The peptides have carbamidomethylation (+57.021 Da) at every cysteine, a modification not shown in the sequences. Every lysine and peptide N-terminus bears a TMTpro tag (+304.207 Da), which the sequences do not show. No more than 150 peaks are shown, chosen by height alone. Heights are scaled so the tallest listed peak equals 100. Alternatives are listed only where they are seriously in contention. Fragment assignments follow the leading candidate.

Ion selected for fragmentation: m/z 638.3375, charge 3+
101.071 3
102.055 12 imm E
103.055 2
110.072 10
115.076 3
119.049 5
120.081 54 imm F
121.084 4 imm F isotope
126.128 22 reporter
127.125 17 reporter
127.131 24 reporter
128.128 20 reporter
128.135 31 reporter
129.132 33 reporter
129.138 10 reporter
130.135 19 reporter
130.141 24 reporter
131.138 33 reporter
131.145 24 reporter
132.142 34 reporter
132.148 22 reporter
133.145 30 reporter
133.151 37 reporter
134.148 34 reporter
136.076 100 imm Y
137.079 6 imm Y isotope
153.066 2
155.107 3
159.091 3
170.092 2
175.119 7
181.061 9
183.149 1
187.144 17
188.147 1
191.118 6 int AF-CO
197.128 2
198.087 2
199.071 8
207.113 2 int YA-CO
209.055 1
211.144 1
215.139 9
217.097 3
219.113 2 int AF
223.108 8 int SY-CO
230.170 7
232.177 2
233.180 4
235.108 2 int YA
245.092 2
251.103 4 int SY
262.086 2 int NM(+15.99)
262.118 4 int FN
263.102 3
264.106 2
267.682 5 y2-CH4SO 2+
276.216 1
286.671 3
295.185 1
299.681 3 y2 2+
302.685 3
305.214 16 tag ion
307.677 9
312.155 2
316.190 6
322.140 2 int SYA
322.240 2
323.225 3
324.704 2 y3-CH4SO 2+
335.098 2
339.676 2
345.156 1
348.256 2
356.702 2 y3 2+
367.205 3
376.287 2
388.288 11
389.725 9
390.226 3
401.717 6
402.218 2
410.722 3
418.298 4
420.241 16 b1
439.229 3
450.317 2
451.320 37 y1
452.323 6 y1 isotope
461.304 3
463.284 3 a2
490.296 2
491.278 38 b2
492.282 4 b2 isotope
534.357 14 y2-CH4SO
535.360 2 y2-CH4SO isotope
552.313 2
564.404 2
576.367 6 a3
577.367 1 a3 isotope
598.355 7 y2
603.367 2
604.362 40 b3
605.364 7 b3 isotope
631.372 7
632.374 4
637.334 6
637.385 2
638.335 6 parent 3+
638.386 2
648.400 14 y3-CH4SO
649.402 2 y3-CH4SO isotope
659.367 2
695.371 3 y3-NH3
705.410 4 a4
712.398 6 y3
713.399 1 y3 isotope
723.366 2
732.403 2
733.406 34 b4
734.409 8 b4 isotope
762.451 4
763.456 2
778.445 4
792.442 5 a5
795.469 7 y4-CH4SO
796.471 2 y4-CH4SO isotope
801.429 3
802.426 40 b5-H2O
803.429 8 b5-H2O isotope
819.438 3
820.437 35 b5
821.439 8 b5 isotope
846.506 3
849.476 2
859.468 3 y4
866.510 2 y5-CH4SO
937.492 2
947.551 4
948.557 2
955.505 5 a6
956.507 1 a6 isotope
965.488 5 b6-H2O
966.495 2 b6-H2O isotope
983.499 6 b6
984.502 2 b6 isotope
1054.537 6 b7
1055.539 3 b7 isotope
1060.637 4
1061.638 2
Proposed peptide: N(+0.98)ALESYAFNM(+15.99)K
Confidence in the match: 0.99
Modifications: deamidation on N1 and oxidation on M10; Precursor error: +0.5 ppm; Share of listed intensity explained: 80%; Backbone bonds with an ion: 10 of 10; Observed mass: 1911.991 Da; Residues whose order the peaks leave open: none

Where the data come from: This sample is of Homo sapiens origin. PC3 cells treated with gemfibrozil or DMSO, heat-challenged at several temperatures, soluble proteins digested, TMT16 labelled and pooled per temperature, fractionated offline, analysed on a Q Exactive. Sample details: strain: PC3; fraction: 12. Proteins were subjected to digestion with trypsin. The mass spectrometer used was Q Exactive, with HCD as the fragmentation method.